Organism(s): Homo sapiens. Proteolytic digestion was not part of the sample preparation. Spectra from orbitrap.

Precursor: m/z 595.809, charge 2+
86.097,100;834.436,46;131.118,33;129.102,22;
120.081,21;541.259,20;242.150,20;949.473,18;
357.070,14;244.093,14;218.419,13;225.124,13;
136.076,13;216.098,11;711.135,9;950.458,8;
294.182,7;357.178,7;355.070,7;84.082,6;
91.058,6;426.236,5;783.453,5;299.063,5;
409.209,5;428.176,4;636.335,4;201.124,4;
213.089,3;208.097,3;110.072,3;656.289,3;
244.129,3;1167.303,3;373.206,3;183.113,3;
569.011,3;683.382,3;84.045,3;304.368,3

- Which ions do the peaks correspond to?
  294.18 y2, 409.21 y3, 636.34 y5, 834.44 y7, 242.15 b2, 357.18 b3, 225.12 b2-17, 213.09 int(DP), 216.10 int(TN), 244.09 int(QD), 244.13 int(DK), 426.24 int(PTNL), 428.18 int(DPTN), 541.26 int(PTNLD), 84.05 imm(Q-17), 84.08 imm(K-17), 86.10 imm(L/I), 120.08 imm(F)

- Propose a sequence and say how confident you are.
  LQDPTNLDKF [99%]

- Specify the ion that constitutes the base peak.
  m/z 86.097: imm(L/I), the immonium ion of leucine or isoleucine.

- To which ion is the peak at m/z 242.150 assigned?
  For m/z 242.150, the assignment is b2: the first 2 residues (LQ), charge 1+.

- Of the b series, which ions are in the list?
  b2 and b3.